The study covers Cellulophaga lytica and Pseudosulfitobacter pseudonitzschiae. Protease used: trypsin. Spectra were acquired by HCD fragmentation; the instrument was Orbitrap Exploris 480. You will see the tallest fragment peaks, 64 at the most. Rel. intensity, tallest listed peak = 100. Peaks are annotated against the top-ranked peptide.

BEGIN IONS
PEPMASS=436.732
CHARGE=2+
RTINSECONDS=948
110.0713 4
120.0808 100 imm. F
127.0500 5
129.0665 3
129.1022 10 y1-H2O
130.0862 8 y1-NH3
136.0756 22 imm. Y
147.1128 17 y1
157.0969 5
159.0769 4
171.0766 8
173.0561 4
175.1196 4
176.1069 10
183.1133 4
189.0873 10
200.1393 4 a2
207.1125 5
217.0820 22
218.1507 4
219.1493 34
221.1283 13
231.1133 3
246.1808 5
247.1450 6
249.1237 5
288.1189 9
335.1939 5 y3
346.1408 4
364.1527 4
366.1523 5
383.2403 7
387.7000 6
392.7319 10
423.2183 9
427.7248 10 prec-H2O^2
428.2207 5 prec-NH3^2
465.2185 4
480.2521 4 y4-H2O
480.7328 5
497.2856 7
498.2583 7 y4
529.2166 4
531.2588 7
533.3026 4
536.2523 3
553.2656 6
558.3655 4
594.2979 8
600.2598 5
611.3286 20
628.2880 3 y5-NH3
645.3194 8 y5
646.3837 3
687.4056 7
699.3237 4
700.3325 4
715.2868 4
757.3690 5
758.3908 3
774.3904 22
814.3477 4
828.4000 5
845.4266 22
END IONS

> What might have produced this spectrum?
QVFYTSK
Estimated confidence: fairly confident
Apparently also in the isolation window: VFTDAYNNHVK [z=3] - y2 246.1808, b2 247.1450, y3 383.2403, y4 497.2856, y5 611.3286, y6 774.3904, y7 845.4266